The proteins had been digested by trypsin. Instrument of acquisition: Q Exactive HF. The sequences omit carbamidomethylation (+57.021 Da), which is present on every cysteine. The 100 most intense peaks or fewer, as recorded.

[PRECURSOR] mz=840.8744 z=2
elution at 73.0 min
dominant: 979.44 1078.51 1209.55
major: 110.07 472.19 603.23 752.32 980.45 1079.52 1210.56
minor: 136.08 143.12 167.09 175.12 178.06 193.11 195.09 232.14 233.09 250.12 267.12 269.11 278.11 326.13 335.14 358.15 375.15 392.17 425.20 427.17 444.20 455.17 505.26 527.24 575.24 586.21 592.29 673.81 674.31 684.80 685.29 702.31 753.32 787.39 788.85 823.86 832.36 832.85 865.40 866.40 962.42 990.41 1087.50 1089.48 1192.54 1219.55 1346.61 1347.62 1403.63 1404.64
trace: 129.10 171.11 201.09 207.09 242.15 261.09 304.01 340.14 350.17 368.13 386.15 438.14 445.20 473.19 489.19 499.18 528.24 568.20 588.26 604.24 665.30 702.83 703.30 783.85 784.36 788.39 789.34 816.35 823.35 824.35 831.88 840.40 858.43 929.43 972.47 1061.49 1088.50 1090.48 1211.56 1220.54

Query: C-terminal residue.
Arginine [R].

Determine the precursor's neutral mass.
The calculation (m/z − 1.00728) × 2 returns 1679.734 Da.

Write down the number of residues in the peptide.
14 amino acid residues.

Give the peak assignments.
{"175.12": "y1 +R", "232.14": "y2 +G", "392.17": "y3 +C", "505.26": "y4 +L", "592.29": "y5 +S", "752.32": "y6 +C", "865.40": "y7 +L", "979.44": "y8 +N", "1078.51": "y9 +V", "1209.55": "y10 +M", "1346.61": "y11 +H", "673.81": "y11^2+", "1403.63": "y12 +G", "783.85": "y13^2+ +Y", "278.11": "b2 +NY", "335.14": "b3 +G", "472.19": "b4 +H", "603.23": "b5 +M", "816.35": "b7 +VN", "929.43": "b8 +L", "375.15": "y3-NH3", "962.42": "y8-NH3", "1061.49": "y9-NH3", "1192.54": "y10-NH3", "665.30": "y11-NH3^2+", "261.09": "b2-NH3", "455.17": "b4-NH3", "586.21": "b5-NH3", "250.12": "a2", "444.20": "a4", "575.24": "a5", "832.36": "precursor-NH3^2+", "167.09": "int(GH-CO)", "195.09": "int(GH)", "269.11": "int(HM)", "326.13": "int(GHM)", "358.15": "int(YGH)", "425.20": "int(GHMV)", "489.19": "int(YGHM)", "110.07": "immonium H", "136.08": "immonium Y", "445.20": "a4 iso1", "473.19": "b4 iso1", "604.24": "b5 iso1", "674.31": "y11^2+ iso1", "753.32": "y6 iso1", "784.36": "y13^2+ iso1", "866.40": "y7 iso1", "980.45": "y8 iso1", "1079.52": "y9 iso1", "1210.56": "y10 iso1", "1211.56": "y10 iso2", "1347.62": "y11 iso1", "1404.64": "y12 iso1"}

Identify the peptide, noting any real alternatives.
NYGHMVNLCSLCGR
Est. probability: 0.99

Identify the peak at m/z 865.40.
Identity of m/z 865.40: y7 - the last 7 residues (LCSLCGR), charge 1+.

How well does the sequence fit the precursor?
The computed m/z is 840.8738; the error is therefore +0.7 ppm.

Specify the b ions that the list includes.
b2, b3, b4, b5, b7 and b8.

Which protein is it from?
Iron-sulfur cluster-binding protein (HCCG_01879, A0ABN0BCP2), residues 352 to 365; it is shared, with other genes numbering 1.